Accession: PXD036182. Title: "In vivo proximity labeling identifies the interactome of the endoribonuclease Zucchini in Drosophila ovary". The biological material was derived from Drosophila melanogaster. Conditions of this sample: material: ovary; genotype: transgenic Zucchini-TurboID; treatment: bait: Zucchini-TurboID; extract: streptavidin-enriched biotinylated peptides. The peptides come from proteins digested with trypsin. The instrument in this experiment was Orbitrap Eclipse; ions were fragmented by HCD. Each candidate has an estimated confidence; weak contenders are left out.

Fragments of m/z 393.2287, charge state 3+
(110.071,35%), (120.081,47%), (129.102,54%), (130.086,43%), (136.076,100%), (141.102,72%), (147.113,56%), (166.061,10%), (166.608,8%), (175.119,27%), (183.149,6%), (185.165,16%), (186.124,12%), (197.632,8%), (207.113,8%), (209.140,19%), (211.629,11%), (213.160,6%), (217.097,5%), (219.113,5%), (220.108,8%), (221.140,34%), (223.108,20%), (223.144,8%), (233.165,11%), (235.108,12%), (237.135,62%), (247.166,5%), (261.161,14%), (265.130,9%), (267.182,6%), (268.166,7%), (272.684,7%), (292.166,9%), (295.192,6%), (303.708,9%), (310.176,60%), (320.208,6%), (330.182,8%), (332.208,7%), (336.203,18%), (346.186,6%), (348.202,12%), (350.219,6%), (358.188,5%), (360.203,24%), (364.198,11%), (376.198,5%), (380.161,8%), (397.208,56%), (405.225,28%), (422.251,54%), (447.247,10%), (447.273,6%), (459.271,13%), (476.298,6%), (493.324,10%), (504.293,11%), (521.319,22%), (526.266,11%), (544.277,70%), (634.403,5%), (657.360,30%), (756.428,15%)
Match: [Carbamidomethyl]-KVHVIFSYK (80%); alternatively K[Carbamidomethyl]VHVIFSYK (10%)
Protein: Calreticulin (Calr, P29413); Location: 143-151; Taxon: Drosophila melanogaster
Matched peaks, assuming the first: 147.113 y1 +K, 310.176 y2 +Y, 397.208 y3 +S, 544.277 y4 +F, 657.360 y5 +I, 756.428 y6 +V, 447.247 y7++ +H, 186.124 b1 +[Carbamidomethyl]-K, 422.251 b3 +VH, 211.629 b3++, 521.319 b4 +V, 261.161 b4++, 634.403 b5 +I, 129.102 y1-H2O, 130.086 y1-NH3, 292.166 y2-H2O, 526.266 y4-H2O, 267.182 b2-H2O, 268.166 b2-NH3, 405.225 b3-NH3, 504.293 b4-NH3, 493.324 a4, 185.165 int VI-CO, 207.113 int FS-CO, 209.140 int VH-CO, 213.160 int VI, 217.097 int FS-H2O, 235.108 int FS, 237.135 int VH, 336.203 int VHV, 350.219 int HVI, 110.071 imm. H, 120.081 imm. F, 136.076 imm. Y